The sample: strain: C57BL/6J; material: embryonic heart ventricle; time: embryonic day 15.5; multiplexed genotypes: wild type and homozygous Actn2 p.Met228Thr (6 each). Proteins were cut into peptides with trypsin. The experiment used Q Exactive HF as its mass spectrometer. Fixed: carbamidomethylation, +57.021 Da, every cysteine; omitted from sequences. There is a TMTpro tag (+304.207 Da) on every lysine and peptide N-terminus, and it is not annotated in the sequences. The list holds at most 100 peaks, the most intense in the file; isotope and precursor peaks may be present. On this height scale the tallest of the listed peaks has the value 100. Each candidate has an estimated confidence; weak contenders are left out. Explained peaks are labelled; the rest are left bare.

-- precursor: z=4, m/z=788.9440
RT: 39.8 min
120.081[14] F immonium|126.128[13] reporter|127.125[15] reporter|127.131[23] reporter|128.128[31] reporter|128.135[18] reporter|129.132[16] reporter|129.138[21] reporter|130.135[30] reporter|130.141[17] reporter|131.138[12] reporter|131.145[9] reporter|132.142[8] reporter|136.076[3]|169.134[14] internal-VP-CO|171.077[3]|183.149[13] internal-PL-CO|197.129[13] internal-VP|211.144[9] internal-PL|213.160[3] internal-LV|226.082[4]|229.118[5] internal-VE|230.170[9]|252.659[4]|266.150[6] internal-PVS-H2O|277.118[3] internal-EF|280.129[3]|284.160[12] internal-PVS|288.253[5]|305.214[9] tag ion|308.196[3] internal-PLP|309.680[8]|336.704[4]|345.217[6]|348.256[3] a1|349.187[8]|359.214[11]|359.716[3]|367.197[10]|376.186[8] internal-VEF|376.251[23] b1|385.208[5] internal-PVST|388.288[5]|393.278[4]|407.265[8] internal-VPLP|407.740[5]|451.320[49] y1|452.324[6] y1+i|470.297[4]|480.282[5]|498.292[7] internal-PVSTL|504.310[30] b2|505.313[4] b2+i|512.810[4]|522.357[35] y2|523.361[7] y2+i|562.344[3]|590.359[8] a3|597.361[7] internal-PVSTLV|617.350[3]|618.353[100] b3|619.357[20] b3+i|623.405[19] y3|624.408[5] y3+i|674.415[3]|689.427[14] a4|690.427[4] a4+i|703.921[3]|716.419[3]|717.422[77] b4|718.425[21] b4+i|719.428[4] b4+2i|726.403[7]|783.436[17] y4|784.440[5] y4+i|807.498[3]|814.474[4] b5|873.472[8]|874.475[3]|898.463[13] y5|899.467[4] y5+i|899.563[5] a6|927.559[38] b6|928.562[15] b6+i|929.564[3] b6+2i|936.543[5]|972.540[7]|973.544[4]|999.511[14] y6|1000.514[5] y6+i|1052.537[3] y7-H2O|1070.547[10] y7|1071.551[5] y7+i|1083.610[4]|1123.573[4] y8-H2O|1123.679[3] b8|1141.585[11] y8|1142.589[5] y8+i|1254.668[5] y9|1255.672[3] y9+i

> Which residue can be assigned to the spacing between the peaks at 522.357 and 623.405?
It works out to 101.048, which fits threonine (T) (residue mass 101.048).

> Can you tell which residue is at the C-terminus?
Lysine, symbol K.

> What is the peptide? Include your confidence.
AQNVPLPVSTLVEFVIAATDCTAK
Match probability: 0.99
Alternative assignments: none

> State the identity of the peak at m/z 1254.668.
m/z 1254.668, ion y9, the last 9 residues (IAATDCTAK), charge 1+.

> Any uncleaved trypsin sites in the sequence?
Missed cleavages: none.

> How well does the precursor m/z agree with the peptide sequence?
Computed m/z 788.9435, giving +0.7 ppm error.